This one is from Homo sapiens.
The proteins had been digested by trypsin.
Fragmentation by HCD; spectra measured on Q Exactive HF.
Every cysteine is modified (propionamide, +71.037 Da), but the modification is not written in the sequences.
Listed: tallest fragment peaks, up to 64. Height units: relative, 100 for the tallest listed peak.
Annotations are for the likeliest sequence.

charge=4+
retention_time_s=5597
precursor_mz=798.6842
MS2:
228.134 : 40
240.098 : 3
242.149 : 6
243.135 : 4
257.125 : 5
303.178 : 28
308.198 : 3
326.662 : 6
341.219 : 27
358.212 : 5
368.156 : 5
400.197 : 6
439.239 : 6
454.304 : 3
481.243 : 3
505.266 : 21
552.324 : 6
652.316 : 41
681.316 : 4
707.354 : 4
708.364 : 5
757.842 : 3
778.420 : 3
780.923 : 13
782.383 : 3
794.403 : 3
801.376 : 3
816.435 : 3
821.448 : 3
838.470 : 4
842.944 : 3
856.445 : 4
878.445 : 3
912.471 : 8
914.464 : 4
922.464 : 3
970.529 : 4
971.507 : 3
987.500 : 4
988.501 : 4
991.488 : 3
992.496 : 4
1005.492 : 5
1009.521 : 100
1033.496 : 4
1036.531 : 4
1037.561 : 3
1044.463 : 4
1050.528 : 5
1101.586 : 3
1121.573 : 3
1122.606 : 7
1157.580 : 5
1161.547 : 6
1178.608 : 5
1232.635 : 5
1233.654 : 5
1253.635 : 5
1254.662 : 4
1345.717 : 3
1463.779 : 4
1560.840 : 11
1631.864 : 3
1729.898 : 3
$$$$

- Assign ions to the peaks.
  y2 +QR 303.18
y5 +PHD 652.32
y5^2+ 326.66
y6^2+ +F 400.20
y7 +I 912.47
y8 +P 1009.52
y8^2+ 505.27
y9 +I 1122.61
y10 +M 1253.64
y12 +PL 1463.78
y13 +P 1560.84
y13^2+ 780.92
b2 +IN 228.13
b3 +L 341.22
b4 +L 454.30
b7 +QQQ 838.47
b14 1631.86
b14^2+ 816.44
y8-NH3 992.50
y21-H2O^2+ 1232.64
b7-NH3 821.45
b15-NH3^2+ 856.45
int. LQ 242.15
int. QQ 257.13
int. PPL 308.20
int. PIF 358.21
int. MPPL 439.24
int. PPLMI 552.32
int. PIFPHD 707.35

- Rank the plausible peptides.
  INLLQQQIQVQGHMPPLMIPIFPHDQR, 99%

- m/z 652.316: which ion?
  m/z 652.316 is due to y5, that is, the last 5 residues (PHDQR), charge 1+.

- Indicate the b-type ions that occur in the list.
  b2, b3, b4, b7 and b14.

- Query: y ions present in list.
  y2, y5, y6, y7, y8, y9, y10, y12 and y13.

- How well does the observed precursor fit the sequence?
  Theory gives m/z 798.6797; the error is then +5.7 ppm.